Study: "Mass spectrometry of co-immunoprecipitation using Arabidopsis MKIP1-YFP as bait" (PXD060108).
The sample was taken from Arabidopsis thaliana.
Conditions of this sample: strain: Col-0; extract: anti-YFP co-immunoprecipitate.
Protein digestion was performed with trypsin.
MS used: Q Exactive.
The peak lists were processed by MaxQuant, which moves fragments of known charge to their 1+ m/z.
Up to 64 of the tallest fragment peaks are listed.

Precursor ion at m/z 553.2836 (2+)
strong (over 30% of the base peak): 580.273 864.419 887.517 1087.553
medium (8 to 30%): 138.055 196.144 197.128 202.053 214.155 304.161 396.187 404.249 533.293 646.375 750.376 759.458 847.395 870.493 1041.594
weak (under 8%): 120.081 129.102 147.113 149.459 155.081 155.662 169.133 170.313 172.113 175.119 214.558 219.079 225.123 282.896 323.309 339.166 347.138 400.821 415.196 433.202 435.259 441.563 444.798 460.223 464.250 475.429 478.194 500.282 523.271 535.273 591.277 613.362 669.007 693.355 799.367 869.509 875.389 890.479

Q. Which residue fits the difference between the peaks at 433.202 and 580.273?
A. The gap comes to 147.071. The residue that fits is phenylalanine (F), residue mass 147.068.

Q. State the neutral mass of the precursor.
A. (m/z − 1.00728) × 2 = 1104.553 Da.

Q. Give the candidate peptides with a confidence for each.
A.
1) QINGLFEER (confident, 99%)

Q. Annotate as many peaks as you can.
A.
y7	864.42
y4	580.27
y6	750.38
a2	214.16
y2	304.16
b4-NH3	396.19
y7-NH3	847.40
b3-NH3	339.17
y1	175.12
y3	433.20
y5	693.36
y3-H2O	415.20
b2-NH3	225.12
immonium F	120.08

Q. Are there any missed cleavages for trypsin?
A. It has none.

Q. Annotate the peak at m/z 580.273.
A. The ion y4 gives the peak at m/z 580.273; it corresponds to the last 4 residues (FEER), charge 1+.

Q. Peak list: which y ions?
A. y1, y2, y3, y4, y5, y6 and y7.

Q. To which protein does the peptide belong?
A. NAB domain-containing protein (At1g64330, A0A5S9WRX0), residues 283 to 291 (other genes whose proteins hold it: 3).